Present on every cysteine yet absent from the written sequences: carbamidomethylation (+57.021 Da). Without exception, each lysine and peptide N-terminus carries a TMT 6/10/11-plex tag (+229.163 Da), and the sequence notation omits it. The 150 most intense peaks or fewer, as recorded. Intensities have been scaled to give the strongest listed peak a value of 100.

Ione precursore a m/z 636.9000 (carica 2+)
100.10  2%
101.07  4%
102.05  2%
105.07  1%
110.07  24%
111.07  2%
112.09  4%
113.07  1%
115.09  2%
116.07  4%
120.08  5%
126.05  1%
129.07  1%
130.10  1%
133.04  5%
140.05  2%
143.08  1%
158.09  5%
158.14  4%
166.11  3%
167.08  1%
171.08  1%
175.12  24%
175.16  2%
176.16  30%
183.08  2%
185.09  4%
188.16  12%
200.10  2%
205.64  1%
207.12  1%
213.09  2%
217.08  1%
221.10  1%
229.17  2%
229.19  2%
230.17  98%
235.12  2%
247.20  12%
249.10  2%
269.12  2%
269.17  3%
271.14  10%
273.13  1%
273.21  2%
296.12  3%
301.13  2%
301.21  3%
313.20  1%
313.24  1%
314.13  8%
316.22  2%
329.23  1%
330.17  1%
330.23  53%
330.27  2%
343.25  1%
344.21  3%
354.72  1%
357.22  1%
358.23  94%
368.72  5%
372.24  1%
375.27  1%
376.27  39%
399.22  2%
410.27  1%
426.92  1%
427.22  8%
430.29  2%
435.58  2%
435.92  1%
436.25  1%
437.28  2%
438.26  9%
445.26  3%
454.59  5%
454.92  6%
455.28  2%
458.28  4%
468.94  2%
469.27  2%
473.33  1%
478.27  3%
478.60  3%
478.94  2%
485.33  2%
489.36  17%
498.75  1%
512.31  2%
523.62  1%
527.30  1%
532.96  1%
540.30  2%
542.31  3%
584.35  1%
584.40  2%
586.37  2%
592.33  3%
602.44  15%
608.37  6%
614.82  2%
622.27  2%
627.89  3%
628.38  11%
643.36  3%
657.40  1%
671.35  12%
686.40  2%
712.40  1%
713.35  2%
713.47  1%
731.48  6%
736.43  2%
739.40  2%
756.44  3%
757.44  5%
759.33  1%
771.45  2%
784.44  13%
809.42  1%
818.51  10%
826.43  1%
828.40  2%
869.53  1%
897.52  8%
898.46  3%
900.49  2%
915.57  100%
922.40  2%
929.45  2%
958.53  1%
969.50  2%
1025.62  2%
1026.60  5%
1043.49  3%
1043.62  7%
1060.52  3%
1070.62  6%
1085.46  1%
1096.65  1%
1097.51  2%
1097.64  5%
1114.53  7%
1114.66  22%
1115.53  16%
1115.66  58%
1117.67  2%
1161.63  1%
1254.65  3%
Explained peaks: y(1)+ at 376.27 | y(2)+ at 489.36 | y(3)+ at 602.44 | y(4)+ at 731.48 | y(5)+ at 818.51 | y(6)+ at 915.57 | y(6)++ at 458.28 | b(1)+ at 358.23 | b(2)+ at 455.28 | b(3)+ at 542.31 | b(4)+ at 671.35 | b(5)+ at 784.44 | b(6)+ at 897.52 | y(4)-H2O+ at 713.47 | a(1)+ at 330.23 | a(4)+ at 643.36 | a(5)+ at 756.44 | prec-H2O++ at 627.89 | prec-NH3++ at 628.38 | internal PS-H2O at 167.08 | internal PS at 185.09 | internal SE at 217.08 | internal PSE-H2O at 296.12 | internal PSE at 314.13 | internal SEL at 330.17 | internal PSEL at 427.22 | internal PSELL at 540.30 | imm. Q at 101.07 | imm. E at 102.05 | cleaved tag at 230.17
Call: QPSELLK 99%
Molecular formula: C52[13C]8H103N11[15N]2O16 | Precursor mass error: -0.0 ppm | Bond coverage: 6 of 6 | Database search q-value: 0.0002 | Protein's organism: Nematostella vectensis | Precursor neutral mass: 1271.785 Da | Order taken from the database: none

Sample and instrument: Origin (species): Nematostella vectensis. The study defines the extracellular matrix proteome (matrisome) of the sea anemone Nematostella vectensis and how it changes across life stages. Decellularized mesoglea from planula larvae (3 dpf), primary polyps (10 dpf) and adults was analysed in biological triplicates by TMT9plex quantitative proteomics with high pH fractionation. Conditions of this sample: material: decellularized mesoglea (extracellular matrix). The digestion used trypsin. Spectra from Q Exactive.